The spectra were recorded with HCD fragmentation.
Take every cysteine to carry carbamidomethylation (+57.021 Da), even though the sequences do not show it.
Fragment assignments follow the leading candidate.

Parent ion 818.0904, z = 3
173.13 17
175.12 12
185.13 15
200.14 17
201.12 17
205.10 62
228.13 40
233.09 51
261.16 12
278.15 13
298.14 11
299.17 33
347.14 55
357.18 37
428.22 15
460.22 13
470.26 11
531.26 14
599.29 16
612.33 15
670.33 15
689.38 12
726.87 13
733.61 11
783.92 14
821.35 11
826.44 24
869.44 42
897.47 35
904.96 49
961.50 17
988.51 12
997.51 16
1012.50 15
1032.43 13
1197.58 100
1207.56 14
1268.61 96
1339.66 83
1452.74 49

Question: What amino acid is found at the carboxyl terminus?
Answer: Arginine [R].

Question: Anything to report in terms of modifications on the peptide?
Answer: None.

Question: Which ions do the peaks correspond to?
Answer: y10 = 1197.58 | y11 = 1268.61 | y12 = 1339.66 | a2 = 205.10 | b3 = 347.14 | b2 = 233.09 | y13 = 1452.74 | y17^2+ = 904.96 | y16^2+ = 869.44 | internal NL = 228.13 | internal LAGD = 357.18 | y7 = 897.47 | internal NLA = 299.17 | y6 = 826.44 | internal NL-28 = 200.14 | y18^2+ = 961.50 | y10^2+ = 599.29 | internal LA = 185.13 | y12^2+ = 670.33 | y8 = 1012.50 | b5 = 531.26 | y13^2+ = 726.87 | b4 = 460.22 | y1 = 175.12 | y5 = 689.38 | y19-17^2+ = 988.51

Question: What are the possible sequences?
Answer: TMNLALAGDILAAGQDAHCQLLR
Conf.: high, 99%
Next best: none found

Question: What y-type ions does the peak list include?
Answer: y1, y5, y6, y7, y8, y10, y11, y12, y13, y16, y17 and y18.

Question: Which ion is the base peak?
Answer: The identity of the m/z 1197.58 peak is y10: the last 10 residues (GQDAHCQLLR), charge 1+.

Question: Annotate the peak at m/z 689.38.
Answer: You are looking at y5 at m/z 689.38, which corresponds to the last 5 residues (CQLLR), charge 1+.

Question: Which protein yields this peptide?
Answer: Guanine nucleotide-exchange factor SEC12 (PREB, Q9HCU5), residues 72 to 94.